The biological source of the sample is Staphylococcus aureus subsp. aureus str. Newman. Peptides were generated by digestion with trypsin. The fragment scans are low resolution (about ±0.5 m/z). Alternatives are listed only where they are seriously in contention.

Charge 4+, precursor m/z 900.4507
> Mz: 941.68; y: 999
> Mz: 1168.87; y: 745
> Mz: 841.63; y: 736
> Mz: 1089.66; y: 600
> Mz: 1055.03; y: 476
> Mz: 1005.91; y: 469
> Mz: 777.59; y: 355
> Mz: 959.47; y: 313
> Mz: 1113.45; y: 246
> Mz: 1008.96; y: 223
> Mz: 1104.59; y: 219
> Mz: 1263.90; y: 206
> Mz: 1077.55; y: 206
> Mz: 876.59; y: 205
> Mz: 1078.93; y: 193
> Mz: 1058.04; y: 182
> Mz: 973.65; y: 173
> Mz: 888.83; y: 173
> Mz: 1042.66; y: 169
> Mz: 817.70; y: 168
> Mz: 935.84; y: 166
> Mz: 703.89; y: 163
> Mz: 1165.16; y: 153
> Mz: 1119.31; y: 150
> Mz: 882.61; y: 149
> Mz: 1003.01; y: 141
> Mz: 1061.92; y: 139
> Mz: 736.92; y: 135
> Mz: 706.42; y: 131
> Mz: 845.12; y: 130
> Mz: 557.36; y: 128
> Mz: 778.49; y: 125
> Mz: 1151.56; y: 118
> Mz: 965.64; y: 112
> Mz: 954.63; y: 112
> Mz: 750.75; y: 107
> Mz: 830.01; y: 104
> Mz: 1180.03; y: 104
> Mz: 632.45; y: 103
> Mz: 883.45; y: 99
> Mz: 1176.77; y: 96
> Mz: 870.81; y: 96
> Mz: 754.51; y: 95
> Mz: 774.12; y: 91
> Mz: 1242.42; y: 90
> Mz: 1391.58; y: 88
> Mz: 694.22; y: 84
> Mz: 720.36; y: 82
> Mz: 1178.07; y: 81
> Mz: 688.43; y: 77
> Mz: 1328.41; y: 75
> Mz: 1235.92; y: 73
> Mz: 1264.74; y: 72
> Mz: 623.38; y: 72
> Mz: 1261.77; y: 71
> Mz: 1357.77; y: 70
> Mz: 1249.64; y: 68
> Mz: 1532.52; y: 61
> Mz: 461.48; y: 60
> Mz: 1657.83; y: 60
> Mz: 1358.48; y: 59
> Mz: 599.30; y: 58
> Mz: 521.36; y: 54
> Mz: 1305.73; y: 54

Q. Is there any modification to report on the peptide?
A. No, none.

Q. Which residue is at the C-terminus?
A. Lysine (K)

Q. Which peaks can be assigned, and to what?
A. 706.42 y6, 777.59 y7 +A, 876.59 y8 +V, 1077.55 y10 +SN, 1263.90 y11 +W, 632.45 y11++, 1391.58 y12 +Q, 959.47 y17++, 845.12 y22+++, 941.68 b17++, 1005.91 b18++ +Q, 1055.03 b19++ +V, 703.89 b19+++, 1104.59 b20++ +V, 1168.87 b21++ +Q, 1261.77 b22++ +W, 870.81 b23+++ +S, 965.64 b26+++ +NVA, 1113.45 b30+++, 557.36 y5-H2O, 688.43 y6-H2O, 973.65 y9-NH3, 1357.77 y24-H2O++, 841.63 b15++ or b22+++, 778.49 y7 isotope, 1264.74 y11 isotope

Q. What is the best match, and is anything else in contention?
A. VTNSITHNISQNEDKISQVVQWSNVAMEIADK (confidence 99%)

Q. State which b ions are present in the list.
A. b17, b18, b19, b20, b21, b22, b23, b26 and b30.

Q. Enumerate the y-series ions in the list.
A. y6, y7, y8, y10, y11, y12, y17 and y22.